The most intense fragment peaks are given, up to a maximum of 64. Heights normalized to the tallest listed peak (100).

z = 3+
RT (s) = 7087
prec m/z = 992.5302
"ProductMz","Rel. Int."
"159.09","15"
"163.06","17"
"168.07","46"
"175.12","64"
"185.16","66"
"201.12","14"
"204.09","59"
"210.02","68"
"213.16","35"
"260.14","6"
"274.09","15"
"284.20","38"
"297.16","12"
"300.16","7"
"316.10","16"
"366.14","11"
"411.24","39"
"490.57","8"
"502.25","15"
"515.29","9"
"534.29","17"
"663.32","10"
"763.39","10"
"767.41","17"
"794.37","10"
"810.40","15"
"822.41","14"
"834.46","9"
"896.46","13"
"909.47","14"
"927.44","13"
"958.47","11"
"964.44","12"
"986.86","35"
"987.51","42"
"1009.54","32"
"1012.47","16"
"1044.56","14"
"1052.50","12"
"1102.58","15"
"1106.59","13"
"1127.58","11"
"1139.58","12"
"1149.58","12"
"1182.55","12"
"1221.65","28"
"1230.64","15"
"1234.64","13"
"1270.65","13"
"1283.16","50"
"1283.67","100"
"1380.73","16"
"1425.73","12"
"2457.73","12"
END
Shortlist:
  VIALDTSFRPVNQLYNIIELQDVHR and a sodium ion in place of a proton (+21.982 Da), position not fixed by the fragments: 40%
  something else: 60%
Observed mass: 2974.569 Da
What each peak is: y(1) 175.12, y(3) 411.24, y(6) 767.41, y(7) 896.46, y(8) 1009.54, b(2) 213.16, b(3) 284.20, b(5) 534.29, b(11) 1221.65, b(22)^2 1283.16, a(2) 185.16, parent-17^3 986.86, b(22)^2 isotope 1283.67

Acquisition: The sample was prepared from Salmo salar. Conditions of this sample: material: blood plasma. The sample was digested using trypsin. The instrument used was Q Exactive.